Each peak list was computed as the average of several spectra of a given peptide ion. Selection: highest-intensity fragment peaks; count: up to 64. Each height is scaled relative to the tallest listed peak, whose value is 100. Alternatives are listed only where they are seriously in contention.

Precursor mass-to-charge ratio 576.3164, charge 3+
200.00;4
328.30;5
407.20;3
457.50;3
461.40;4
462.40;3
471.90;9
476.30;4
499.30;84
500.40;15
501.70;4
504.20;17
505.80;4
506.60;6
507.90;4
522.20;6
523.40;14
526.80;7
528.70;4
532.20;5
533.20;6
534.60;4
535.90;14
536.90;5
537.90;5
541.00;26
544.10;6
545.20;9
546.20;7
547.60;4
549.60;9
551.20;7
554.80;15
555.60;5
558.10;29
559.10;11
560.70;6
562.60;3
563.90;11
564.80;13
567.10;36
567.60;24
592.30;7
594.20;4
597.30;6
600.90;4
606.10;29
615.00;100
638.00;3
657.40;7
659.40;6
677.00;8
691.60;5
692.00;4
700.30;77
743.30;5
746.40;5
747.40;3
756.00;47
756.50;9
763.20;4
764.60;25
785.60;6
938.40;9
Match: AQQPPAHLVQSAPVQR - fairly high
Mods: none
Calculated mass: 1725.9275 Da
Protein: SAGA complex subunit Spt20 (spt20, O14174)
Protein's organism: Schizosaccharomyces pombe
Residues whose order the peaks leave open: A1-Q2, H7-V9, S11-A12, P13-R16
Assignments:
200.00;4 b2
328.30;5 b3
407.20;3 b4-H2O
457.50;3 ?
461.40;4 ?
462.40;3 ?
471.90;9 b9++
476.30;4 ?
499.30;84 y4
500.40;15 y4 iso1
501.70;4 ?
504.20;17 b5-H2O or y14-H2O+++
505.80;4 ?
506.60;6 ?
507.90;4 ?
522.20;6 b5
523.40;14 ?
526.80;7 ?
528.70;4 ?
532.20;5 ?
533.20;6 ?
534.60;4 ?
535.90;14 b10++
536.90;5 ?
537.90;5 ?
541.00;26 ?
544.10;6 ?
545.20;9 ?
546.20;7 ?
547.60;4 ?
549.60;9 ?
551.20;7 ?
554.80;15 ?
555.60;5 ?
558.10;29 ?
559.10;11 ?
560.70;6 ?
562.60;3 ?
563.90;11 ?
564.80;13 ?
567.10;36 ?
567.60;24 y10++
592.30;7 ?
594.20;4 ?
597.30;6 ?
600.90;4 ?
606.10;29 b12-H2O++
615.00;100 b12++
638.00;3 ?
657.40;7 y6
659.40;6 ?
677.00;8 ?
691.60;5 ?
692.00;4 ?
700.30;77 y13++
743.30;5 ?
746.40;5 ?
747.40;3 ?
756.00;47 ?
756.50;9 ?
763.20;4 ?
764.60;25 y14++
785.60;6 ?
938.40;9 ?

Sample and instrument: Derived from Schizosaccharomyces pombe. Method used for fragmentation: CID. Fragment masses are of low resolution, good to about 0.5 m/z.